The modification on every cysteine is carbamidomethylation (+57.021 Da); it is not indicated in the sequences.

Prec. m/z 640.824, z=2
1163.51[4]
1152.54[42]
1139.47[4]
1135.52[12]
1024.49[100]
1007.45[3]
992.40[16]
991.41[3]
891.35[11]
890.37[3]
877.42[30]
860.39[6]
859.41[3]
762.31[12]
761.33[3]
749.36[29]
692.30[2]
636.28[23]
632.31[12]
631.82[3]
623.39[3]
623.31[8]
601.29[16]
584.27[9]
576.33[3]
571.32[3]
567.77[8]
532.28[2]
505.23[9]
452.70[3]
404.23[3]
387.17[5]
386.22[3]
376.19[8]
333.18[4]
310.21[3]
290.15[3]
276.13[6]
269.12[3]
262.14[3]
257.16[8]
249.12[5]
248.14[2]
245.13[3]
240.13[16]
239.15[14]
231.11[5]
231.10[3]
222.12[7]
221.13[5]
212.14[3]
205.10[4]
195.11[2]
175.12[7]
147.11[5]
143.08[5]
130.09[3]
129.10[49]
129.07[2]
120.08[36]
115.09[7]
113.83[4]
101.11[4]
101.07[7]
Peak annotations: 101.07 -> immonium Q; 101.11 -> a1; 120.08 -> immonium F; 175.12 -> y1; 239.15 -> b2-H2O; 240.13 -> b2-NH3; 248.14 -> QF-CO internal; 257.16 -> b2; 276.13 -> QF internal; 376.19 -> y3; 386.22 -> b3-H2O; 404.23 -> b3; 505.23 -> y4; 567.77 -> y9-H2O++; 631.82 -> prec-H2O++; 632.31 -> prec-NH3++; 636.28 -> y5; 749.36 -> y6; 859.41 -> y7-H2O; 860.39 -> y7-NH3; 877.42 -> y7; 1007.45 -> y8-NH3; 1024.49 -> y8; 1135.52 -> y9-NH3; 1152.54 -> y9
Best hit: KQFQLMENSR
ID confidence: almost certain
Mods: none | Formula: C54H89N17O17S | Bond coverage: 8 of 9 | Measured neutral mass: 1279.633 Da

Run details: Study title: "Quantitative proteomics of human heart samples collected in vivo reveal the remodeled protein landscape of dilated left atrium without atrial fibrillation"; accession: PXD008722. Source organism: Homo sapiens. Sample conditions: material: right atrium biopsy; clinical group: mitral valve regurgitation; fraction: 11. Cleavage enzyme: trypsin. Mass spectrometer Q Exactive, fragmentation HCD.